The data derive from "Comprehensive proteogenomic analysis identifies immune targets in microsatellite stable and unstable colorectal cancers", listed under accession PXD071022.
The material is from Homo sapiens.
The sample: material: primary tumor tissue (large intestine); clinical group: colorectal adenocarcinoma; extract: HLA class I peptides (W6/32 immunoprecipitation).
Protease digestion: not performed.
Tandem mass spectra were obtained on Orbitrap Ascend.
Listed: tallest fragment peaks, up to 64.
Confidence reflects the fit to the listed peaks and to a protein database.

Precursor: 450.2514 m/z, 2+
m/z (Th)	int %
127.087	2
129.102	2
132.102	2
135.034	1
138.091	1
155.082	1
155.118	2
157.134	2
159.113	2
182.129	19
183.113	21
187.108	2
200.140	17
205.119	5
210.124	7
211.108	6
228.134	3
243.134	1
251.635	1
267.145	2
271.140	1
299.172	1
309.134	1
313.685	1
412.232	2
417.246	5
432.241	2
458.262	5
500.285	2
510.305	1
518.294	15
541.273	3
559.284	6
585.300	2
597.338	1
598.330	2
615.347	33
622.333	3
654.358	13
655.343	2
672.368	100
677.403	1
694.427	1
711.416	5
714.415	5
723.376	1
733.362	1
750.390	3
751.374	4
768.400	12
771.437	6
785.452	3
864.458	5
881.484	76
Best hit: QVGPTREL (prob. 0.99)
Monoisotopic mass: 898.4872 Da
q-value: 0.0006
Species: Homo sapiens
Peak annotations:
mz,ion
672.368,y6
615.347,y5
200.140,a2
518.294,y4
654.358,y6-H2O
768.400,b7
210.124,b2-H2O
771.437,y7
211.108,b2-NH3
417.246,y3
751.374,b7-NH3
228.134,b2
750.390,b7-H2O
622.333,b6-NH3
127.087,int GP-CO
412.232,int GPTR
655.343,y6-NH3
267.145,b3-H2O
500.285,y4-H2O
132.102,y1
243.134,y2-H2O
155.082,int GP
597.338,y5-H2O
299.172,y5-H2O²⁺
Likely interfering peptide: LAKQPGVSV, 2+, precursor 449.77. Ions: y2 205.119, y5 458.262, b7 694.427, y7 714.415, y8 785.452